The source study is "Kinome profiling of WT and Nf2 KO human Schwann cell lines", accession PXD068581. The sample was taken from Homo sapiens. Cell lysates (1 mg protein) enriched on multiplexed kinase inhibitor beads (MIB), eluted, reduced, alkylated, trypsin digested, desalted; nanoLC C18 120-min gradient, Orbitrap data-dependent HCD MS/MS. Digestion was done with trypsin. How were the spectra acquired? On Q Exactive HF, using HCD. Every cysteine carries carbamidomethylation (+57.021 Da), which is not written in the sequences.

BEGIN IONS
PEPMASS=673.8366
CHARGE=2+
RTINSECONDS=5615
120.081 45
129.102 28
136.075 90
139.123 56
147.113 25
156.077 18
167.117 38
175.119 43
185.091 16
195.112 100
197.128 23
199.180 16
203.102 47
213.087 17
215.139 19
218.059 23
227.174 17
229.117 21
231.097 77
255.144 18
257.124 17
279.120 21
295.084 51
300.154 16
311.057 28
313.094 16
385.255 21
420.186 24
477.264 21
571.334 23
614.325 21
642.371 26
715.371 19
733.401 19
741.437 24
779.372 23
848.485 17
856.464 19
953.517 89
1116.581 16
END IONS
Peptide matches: {"TEYPDVAWPLR": "very strong"}
Elemental formula: C63H91N15O18
Monoisotopic mass: 1345.6667 Da
Share of listed intensity explained: 41%
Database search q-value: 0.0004
Taxon: Homo sapiens
Neutral mass: 1345.659 Da
Ions assigned:
- 136.075: imm(Y)
- 953.517: y8
- 231.097: b2
- 203.102: a2
- 175.119: y1
- 642.371: y5
- 741.437: y6
- 571.334: y4
- 385.255: y3
- 477.264: y8^2
- 856.464: y7
- 213.087: b2-H2O
- 1116.581: y9